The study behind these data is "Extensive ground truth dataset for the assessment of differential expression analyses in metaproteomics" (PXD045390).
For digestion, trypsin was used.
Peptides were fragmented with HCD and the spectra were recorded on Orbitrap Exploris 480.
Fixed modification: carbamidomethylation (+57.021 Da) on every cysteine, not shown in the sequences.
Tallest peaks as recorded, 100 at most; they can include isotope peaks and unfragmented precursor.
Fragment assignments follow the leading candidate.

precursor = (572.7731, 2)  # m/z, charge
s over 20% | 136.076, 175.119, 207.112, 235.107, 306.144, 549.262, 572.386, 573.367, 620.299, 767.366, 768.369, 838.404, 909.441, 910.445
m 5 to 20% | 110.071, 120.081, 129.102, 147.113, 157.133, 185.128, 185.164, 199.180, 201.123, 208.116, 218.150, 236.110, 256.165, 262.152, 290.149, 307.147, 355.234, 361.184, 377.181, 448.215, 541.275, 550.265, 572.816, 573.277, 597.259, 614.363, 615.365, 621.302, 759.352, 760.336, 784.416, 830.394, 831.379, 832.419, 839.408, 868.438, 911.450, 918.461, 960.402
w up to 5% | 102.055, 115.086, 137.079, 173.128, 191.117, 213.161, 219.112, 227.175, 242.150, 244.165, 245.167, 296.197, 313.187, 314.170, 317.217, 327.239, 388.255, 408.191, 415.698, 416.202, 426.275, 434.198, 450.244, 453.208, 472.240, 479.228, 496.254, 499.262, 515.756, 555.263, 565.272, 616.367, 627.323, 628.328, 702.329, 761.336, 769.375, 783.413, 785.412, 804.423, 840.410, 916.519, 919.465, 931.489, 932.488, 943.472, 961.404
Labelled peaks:
m/z 175.119: y(1) +R
m/z 262.152: y(2) +S
m/z 377.181: y(3) +D
m/z 434.198: y(4) +G
m/z 597.259: y(5) +Y
m/z 760.336: y(6) +Y
m/z 831.379: y(7) +A
m/z 960.402: y(8) +E
m/z 185.128: b(2) +AL
m/z 314.170: b(3) +E
m/z 157.133: a(2)
m/z 102.055: imm. E
m/z 136.076: imm. Y
m/z 137.079: imm. Y isotope
m/z 761.336: y(6) isotope
m/z 961.404: y(8) isotope
Likeliest peptide: ALEAYYGDSR
Conf.: good, 90%
Not ruled out: none found
Modified residues: none
Molecular formula: C50H73N13O18
Precursor mass error: +10.5 ppm
Explained intensity: 15%
Bond coverage: 8 of 9
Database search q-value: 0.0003
Neutral mass: 1143.532 Da
Residues whose order the peaks leave open: A1-L2
Likely co-fragmented peptide: AYAAFATSADR (2+, m/z 572.27): b(2) 235.107, b(3) 306.144, y(3) 361.184, y(4) 448.215, y(5) 549.262, y(6) 620.299, y(7) 767.366, y(8) 838.404, y(9) 909.441